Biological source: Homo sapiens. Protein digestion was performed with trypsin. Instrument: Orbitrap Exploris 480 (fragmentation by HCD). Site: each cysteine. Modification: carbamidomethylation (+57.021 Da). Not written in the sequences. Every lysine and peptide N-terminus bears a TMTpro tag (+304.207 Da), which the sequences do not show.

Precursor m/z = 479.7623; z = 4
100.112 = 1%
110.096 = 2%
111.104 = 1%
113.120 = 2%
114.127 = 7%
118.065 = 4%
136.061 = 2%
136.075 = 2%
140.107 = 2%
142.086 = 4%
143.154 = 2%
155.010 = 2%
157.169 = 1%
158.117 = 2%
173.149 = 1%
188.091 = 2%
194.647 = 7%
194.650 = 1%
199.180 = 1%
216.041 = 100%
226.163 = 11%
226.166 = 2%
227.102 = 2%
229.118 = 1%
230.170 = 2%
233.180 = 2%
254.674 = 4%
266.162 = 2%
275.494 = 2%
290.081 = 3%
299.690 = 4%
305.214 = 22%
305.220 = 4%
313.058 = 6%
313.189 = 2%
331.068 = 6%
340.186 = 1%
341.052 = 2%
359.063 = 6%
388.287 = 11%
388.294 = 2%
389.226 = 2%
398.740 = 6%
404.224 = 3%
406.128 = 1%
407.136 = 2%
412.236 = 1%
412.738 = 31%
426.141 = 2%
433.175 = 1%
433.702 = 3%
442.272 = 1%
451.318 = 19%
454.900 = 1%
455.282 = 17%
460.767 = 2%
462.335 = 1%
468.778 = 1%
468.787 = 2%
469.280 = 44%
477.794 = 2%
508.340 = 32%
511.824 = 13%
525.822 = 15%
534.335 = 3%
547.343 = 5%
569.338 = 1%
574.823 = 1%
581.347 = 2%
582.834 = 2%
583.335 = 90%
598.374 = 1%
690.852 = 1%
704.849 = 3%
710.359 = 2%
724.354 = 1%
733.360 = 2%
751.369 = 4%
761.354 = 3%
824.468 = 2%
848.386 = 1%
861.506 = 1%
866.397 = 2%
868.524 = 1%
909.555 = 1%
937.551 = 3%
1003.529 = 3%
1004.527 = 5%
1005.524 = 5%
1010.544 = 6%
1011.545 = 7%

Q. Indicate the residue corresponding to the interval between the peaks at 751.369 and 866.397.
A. With a residue mass of 115.027, aspartate (D) matches the gap of 115.028.

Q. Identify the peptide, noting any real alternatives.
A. HRPELIDY(ph)GK
Assignment confidence: 0.99
Next best: none

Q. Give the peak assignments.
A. imm Y 136.075, imm Y(ph) 216.041, y1^2+ 226.163, PE internal 227.102, ID internal 229.118, y2^2+ 254.674, b4^3+ 275.494, b2^2+ 299.690, intact tag 305.214, b5^3+ 313.189, DY(ph)-CO internal 331.068, PEL internal 340.186, DY(ph) internal 359.063, b7^3+ 389.226, b4-NH3^2+ 404.224, b4^2+ 412.738, y4^2+ 433.702, b1 442.272, y1 451.318, b5-NH3^2+ 460.767, b5^2+ 469.280, y2 508.340, b6^2+ 525.822, b7-NH3^2+ 574.823, b2-NH3 581.347, b7^2+ 583.335, b2 598.374, b8^2+ 704.849, b9-H2O^2+ 724.354, b9^2+ 733.360, y3 751.369, b4 824.468, y4-H2O 848.386, y4 866.397, a5 909.555, b5 937.551

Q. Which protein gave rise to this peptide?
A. Alpha-actinin-1 (ACTN1, P12814), residues 186 to 195.

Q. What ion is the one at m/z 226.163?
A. The peak at m/z 226.163 is y1^2+: the last residue (K), charge 2+.